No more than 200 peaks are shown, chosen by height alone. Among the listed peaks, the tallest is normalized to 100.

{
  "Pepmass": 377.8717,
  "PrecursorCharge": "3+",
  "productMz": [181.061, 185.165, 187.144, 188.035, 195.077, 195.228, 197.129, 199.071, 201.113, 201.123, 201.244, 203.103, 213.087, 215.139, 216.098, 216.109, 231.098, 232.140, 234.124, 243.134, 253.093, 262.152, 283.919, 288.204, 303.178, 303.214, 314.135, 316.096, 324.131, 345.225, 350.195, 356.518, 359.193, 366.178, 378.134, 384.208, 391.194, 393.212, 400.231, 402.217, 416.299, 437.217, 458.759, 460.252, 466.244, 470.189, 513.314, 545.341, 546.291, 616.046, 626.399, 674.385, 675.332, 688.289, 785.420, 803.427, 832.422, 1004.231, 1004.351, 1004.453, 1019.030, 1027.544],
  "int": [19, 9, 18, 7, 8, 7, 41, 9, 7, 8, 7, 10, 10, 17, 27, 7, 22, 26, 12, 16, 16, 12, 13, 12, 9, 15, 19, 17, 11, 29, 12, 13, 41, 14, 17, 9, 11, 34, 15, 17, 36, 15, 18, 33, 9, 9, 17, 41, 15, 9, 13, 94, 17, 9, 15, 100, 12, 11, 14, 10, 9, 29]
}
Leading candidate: SQIEEEIRK [very strong]
Molecular formula: C47H82N14O18
Precursor error: +0.1 ppm
Intensity explained: 38%
Bonds covered: 6 of 8
Taxon: Saccharomyces cerevisiae
Precursor neutral mass: 1130.593 Da
Annotation: y_2 (303.21) | y_3 (416.30) | y_4 (545.34) | y_5 (674.39) | y_6 (803.43) | y_6^2+ (402.22) | y_7^2+ (458.76) | b_2 (216.10) | y_6-H2O (785.42) | y_6-H2O^2+ (393.21) | y_8-NH3 (1027.54) | b_2-NH3 (199.07)

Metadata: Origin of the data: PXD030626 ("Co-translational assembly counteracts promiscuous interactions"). The material is from Saccharomyces cerevisiae. The sample: material: affinity pull-down eluate. Peptides were generated by digestion with trypsin. The peptides were measured on Orbitrap Fusion Lumos. Peaks come from MaxQuant's processed lists, in which most multiply charged fragments are given as 1+.